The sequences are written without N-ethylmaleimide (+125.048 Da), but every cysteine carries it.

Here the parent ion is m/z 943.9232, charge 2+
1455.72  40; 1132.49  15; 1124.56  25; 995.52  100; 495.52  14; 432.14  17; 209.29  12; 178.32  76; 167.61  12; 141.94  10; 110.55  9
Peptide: DSNDPYAEPEFLTNFK [0.60]
Labelled peaks:
b4	432.14
y8	995.52
y9	1124.56
y12	1455.72

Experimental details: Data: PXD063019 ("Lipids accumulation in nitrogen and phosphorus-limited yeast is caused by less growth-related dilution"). Species in the dataset: Yarrowia lipolytica and Rhodotorula toruloides. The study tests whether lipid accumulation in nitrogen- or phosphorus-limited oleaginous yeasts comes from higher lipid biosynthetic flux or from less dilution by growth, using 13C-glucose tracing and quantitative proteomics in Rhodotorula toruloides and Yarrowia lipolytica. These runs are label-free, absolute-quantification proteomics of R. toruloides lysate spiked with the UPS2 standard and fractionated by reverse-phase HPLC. Experimental condition: strain: IFO0880; material: cells; method: label-free data-dependent acquisition, Orbitrap Fusion Lumos. The proteins were cleaved with trypsin. Peptides were fragmented with HCD.